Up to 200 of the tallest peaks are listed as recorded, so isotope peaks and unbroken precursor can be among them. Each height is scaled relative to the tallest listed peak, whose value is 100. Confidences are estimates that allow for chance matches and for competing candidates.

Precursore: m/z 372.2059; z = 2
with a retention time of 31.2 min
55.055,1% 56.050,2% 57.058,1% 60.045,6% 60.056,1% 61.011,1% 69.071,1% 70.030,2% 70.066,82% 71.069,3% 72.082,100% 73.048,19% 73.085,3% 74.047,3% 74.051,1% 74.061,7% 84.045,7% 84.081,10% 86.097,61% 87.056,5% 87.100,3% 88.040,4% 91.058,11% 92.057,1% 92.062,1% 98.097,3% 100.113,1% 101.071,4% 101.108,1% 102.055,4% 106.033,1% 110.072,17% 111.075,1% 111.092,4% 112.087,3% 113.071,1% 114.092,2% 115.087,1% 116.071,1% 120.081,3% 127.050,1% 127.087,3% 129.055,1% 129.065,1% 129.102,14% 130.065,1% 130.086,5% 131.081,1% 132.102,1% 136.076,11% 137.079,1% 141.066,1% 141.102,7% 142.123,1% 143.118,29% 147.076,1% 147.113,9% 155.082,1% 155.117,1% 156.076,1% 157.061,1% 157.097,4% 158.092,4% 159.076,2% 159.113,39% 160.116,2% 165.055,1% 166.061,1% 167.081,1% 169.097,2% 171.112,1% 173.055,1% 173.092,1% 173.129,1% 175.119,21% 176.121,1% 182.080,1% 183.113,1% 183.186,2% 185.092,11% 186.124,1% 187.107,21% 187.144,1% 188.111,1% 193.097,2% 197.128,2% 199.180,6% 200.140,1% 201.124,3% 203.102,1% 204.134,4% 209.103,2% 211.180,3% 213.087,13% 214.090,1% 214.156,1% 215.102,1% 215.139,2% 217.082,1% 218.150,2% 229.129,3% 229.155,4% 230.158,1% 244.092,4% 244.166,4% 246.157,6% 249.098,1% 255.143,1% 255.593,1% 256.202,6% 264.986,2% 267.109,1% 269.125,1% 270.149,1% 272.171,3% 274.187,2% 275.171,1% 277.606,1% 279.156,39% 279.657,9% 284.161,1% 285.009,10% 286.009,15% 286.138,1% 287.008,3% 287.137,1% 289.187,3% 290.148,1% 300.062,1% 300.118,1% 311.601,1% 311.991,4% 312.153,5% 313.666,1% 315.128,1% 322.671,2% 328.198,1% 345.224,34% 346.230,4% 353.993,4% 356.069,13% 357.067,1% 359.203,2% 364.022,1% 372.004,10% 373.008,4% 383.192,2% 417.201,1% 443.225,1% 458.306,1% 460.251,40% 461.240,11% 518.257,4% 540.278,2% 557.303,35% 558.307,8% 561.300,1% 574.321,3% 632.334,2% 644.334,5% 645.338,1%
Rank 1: VSPDVAR
P(correct): 99%
Formula: C31H54N10O11 | Calculated monoisotopic mass: 742.3974 Da | Error: -0.1 ppm | Bond coverage: 6 of 6 | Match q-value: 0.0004 | Protein: Catalase (cat, Q9PT92) | Location: 425-431 | Organism: Danio rerio | Order not fixed by the main ion series: none
Ion assignments: {"72.08": "immonium V", "70.07": "immonium P", "460.25": "y4", "279.16": "y5++", "159.11": "a2", "557.30": "y5", "345.22": "y3", "143.12": "VA-CO internal", "187.11": "b2", "175.12": "y1", "213.09": "PD internal", "185.09": "SP internal", "279.66": "y5++ iso1", "558.31": "y5 iso1", "60.05": "immonium S", "246.16": "y2", "644.33": "y6", "312.15": "PDV internal", "158.09": "y1-NH3", "88.04": "immonium D", "157.10": "SP-CO internal", "346.23": "y3 iso1", "229.13": "y2-NH3", "73.09": "immonium V iso1", "112.09": "immonium R-NH3", "71.07": "immonium P iso1", "540.28": "y5-NH3", "322.67": "y6++", "169.10": "b2-H2O", "383.19": "PDVA internal", "160.12": "a2 iso1", "167.08": "SP-H2O internal", "286.14": "DVA internal", "214.09": "PD internal iso1", "328.20": "y3-NH3", "270.15": "y5-H2O++", "171.11": "VA internal", "188.11": "b2 iso1", "645.34": "y6 iso1", "313.67": "y6-H2O++", "443.23": "y4-NH3", "176.12": "y1 iso1", "300.12": "SPD internal", "284.16": "b3", "215.10": "DV internal"}

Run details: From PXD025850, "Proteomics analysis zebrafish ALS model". Biological source: Danio rerio. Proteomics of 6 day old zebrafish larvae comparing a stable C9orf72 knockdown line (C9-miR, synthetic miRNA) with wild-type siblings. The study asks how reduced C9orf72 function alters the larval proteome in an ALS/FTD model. Larvae lysed, TCA/acetone precipitation, urea, DTT reduction, iodoacetamide alkylation, trypsin digestion, C18 ZipTip cleanup; Easy-nLC II nanoLC on C18 column coupled to Q Exactive, data-dependent top17, 140 min gradient. The sample: material: whole larvae; time: 6 days post fertilization. The proteins underwent trypsin digestion. The mass spectrometer was Q Exactive.